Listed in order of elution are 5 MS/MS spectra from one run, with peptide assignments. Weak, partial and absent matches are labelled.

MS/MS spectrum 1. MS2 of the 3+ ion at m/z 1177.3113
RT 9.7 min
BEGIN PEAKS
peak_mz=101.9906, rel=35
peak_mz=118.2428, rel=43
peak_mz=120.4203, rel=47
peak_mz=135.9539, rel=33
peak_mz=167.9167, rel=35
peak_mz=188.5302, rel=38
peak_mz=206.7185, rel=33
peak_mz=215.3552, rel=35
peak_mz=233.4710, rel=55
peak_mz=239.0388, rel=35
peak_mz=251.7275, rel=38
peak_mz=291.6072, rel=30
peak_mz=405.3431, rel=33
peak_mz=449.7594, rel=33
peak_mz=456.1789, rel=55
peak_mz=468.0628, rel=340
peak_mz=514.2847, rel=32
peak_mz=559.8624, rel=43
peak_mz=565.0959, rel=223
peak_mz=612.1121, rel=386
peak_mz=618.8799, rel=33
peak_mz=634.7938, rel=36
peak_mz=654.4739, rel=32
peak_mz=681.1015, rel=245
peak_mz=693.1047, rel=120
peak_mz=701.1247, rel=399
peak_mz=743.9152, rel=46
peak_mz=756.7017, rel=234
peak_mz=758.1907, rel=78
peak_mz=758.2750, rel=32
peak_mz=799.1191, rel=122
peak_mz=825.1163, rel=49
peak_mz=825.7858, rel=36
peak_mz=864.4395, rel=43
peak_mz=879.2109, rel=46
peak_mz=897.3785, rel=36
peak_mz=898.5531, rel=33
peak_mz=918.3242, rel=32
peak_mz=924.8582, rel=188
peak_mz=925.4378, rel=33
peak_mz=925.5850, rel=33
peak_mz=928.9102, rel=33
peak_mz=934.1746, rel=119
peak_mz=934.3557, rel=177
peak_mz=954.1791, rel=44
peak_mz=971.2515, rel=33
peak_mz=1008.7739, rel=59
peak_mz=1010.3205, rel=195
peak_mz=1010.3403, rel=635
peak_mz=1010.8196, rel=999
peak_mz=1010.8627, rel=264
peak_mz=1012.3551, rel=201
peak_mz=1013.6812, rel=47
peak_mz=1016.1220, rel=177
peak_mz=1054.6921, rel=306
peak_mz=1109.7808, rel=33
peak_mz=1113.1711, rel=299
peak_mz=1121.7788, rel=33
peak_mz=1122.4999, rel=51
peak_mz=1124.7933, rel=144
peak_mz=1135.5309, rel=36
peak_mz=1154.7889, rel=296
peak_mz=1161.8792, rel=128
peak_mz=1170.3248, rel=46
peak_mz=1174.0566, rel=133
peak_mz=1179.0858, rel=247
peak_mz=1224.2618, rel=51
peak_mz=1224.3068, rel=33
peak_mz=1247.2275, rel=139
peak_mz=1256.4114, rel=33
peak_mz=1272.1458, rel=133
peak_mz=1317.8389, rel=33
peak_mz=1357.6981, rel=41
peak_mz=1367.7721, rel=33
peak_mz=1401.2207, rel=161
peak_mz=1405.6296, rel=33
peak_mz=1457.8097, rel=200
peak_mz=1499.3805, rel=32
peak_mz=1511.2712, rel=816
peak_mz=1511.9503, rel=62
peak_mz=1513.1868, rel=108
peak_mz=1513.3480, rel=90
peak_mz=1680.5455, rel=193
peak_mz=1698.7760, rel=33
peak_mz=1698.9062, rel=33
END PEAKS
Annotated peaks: -
Leading candidate: no confident match

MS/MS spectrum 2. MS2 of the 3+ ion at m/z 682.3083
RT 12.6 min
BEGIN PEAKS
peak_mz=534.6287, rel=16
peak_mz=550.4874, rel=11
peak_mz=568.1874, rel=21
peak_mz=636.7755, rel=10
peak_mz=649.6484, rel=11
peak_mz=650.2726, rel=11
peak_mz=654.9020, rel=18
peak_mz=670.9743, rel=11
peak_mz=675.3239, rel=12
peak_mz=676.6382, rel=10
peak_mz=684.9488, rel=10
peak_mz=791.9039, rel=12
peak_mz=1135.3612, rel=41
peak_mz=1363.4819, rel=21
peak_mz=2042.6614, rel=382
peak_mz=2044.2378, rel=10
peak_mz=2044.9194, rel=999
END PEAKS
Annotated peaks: -
Leading candidate: no peptide assigned

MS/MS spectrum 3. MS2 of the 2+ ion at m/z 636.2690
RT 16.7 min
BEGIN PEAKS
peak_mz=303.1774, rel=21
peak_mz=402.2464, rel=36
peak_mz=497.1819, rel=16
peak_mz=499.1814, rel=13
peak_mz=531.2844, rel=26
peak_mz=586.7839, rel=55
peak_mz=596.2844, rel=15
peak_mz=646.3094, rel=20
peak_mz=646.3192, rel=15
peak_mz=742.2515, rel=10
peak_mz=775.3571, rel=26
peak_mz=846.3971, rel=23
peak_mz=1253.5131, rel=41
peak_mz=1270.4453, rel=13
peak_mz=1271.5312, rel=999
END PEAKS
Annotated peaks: 402.2464 (y3+); 531.2844 (y4+); 1271.5312 (precursor+)
Leading candidate: [Acetyl]-ST[Phospho]ADLMENLR
Probability correct: 30%
Competing matches: [Acetyl]-S[Phospho]TADLMENLR, probability 20%
The fragments leave the site open.

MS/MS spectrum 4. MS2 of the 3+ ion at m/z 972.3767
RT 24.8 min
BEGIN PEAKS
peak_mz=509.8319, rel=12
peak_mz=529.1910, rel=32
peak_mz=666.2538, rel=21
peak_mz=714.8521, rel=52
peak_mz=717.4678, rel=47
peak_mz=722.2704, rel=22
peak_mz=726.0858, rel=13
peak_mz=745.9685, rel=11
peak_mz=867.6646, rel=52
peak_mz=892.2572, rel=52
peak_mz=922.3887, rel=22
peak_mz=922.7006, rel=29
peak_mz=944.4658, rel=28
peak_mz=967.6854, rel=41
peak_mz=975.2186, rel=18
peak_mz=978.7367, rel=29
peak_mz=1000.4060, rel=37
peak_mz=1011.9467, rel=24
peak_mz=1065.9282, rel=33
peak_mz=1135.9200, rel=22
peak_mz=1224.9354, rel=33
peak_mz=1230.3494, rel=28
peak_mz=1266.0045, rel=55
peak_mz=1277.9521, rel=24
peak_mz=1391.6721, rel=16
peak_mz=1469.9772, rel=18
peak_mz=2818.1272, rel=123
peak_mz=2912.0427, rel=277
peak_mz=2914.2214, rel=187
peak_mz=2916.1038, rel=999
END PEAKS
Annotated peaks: -
Leading candidate: not identified

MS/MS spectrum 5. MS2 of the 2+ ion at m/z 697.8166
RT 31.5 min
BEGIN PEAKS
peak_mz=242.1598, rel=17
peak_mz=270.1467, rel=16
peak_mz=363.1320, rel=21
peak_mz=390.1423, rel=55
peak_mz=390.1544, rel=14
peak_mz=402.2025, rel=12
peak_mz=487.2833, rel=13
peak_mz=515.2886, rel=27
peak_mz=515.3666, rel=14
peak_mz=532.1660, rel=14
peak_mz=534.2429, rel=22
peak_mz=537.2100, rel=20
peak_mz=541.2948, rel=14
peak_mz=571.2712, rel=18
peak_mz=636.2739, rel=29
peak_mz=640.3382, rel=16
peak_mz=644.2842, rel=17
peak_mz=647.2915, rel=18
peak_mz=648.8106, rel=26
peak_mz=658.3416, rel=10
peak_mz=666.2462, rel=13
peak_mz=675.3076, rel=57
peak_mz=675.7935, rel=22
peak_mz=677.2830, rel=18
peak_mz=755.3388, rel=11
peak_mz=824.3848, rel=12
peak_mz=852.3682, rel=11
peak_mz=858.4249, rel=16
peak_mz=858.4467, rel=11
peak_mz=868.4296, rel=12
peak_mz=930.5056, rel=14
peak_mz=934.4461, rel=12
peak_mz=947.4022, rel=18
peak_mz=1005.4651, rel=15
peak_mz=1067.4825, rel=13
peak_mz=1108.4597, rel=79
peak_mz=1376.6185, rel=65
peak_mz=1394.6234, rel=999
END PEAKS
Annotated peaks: 390.1423 (y2+); 537.2100 (y3+); 541.2948 (b5+); 858.4249 (b7+); 1394.6234 (precursor+)
Leading candidate: VLQEAWMFY[Phospho]K
Probability correct: 45%

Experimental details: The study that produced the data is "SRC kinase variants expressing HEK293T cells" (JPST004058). Organism(s): Homo sapiens. Recorded for this sample: strain: HEK293T; material: cell lysate; extract: TiO2 phosphopeptide enrichment. Digest: trypsin.